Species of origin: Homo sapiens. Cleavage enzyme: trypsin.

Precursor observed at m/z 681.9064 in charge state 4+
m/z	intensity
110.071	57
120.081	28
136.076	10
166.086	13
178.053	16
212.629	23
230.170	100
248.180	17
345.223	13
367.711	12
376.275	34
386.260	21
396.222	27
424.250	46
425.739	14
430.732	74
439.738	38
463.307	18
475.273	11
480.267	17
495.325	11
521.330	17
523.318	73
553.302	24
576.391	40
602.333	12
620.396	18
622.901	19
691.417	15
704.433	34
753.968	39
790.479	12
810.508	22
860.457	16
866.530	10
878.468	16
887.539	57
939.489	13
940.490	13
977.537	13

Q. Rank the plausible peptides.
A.
#1 [TMT6plex]-H[Carbamidomethyl]VPGGGSVQIVYK[TMT6plex]PVDLSK[TMT6plex] [0.90]

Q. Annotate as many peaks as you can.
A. immonium H at 110.071 | immonium Y at 136.076 | b1++ at 212.629 | whole tag at 230.170 | b5++ at 367.711 | y1 at 376.275 | b6++ at 396.222 | b1 at 424.250 | b7-H2O++ at 430.732 | b7++ at 439.738 | y2 at 463.307 | b8-H2O++ at 480.267 | a2 at 495.325 | internal YK[TMT6plex] at 521.330 | b2 at 523.318 | b9++ at 553.302 | y3 at 576.391 | internal VYK[TMT6plex] at 620.396 | y7++ at 622.901 | y4 at 691.417 | y8++ at 704.433 | y9++ at 753.968 | y5 at 790.479 | y10++ at 810.508 | b7-H2O at 860.457 | b7 at 878.468 | y6 at 887.539 | b8 at 977.537

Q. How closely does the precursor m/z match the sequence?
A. m/z (calc) = 681.9058; error = +0.8 ppm.

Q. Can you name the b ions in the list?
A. b1, b2, b5, b6, b7, b8 and b9.